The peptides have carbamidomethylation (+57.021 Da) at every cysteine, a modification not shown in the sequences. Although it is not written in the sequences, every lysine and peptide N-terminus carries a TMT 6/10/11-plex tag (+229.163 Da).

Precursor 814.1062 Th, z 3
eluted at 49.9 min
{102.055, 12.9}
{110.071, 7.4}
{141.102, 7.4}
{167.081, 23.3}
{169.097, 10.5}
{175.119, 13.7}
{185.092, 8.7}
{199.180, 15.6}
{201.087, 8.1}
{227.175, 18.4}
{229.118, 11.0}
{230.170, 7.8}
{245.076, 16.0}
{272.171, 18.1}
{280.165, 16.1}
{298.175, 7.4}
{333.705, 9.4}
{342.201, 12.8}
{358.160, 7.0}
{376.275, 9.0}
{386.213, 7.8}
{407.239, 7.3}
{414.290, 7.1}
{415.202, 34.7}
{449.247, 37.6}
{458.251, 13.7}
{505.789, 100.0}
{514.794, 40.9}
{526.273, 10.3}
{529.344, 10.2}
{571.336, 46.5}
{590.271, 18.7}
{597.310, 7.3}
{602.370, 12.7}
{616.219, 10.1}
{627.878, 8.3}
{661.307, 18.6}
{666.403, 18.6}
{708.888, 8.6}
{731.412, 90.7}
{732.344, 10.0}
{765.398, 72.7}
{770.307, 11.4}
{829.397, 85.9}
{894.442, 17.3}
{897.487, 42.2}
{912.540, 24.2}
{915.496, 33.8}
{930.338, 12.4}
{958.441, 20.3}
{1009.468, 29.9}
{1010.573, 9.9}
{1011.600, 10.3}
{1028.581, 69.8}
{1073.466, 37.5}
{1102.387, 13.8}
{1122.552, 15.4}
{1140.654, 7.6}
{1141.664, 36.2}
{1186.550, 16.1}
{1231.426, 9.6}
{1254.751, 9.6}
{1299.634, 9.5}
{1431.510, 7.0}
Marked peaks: 102.055: immonium E | 141.102: internal-PA-CO | 167.081: internal-PS-H2O | 169.097: internal-PA | 175.119: y1 | 185.092: internal-PS | 199.180: internal-LI-CO | 227.175: internal-LI | 229.118: internal-LD | 230.170: whole tag | 245.076: internal-DE | 272.171: y2 | 280.165: internal-PSL-H2O | 298.175: internal-PSL | 342.201: internal-LLD | 358.160: y7-NH3^2 | 386.213: y3 | 414.290: b2 | 415.202: y8^2 | 526.273: y5-CH4SO | 590.271: y5 | 597.310: y6-CH4SO | 602.370: b4 | 661.307: y6 | 731.412: b5 | 732.344: y7 | 765.398: y8-CH4SO | 829.397: y8 | 894.442: y9-CH4SO | 897.487: b7-H2O | 915.496: b7 | 958.441: y9 | 1009.468: y10-CH4SO | 1010.573: b8-H2O | 1028.581: b8 | 1073.466: y10 | 1122.552: y11-CH4SO | 1141.664: b9 | 1186.550: y11 | 1254.751: b10 | 1299.634: y12
Match: ALSTEPSLILLDEPAAGM[Oxidation]NPR (prob. 99%)
Mods: oxidation on M18
Molecular formula: C103[13C]4H179N26[15N]O35S
Calculated mass: 2439.2882 Da
Explained intensity: 68%
From protein: ABC transporter ATP-binding protein (DQK91_13010, A0A6P1ZGD5)
Neutral mass: 2439.297 Da
Order not fixed by the main ion series: A1-L2, S3-T4, P6-S7, G17-M18

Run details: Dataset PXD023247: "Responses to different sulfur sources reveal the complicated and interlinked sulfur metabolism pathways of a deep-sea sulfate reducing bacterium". The origin of the sample is Oceanidesulfovibrio marinus. Sample conditions: run type: fraction series; strain: CS1; material: cells. Protein digestion was performed with trypsin. The measurements used Q Exactive Plus as the mass spectrometer and HCD for fragmentation.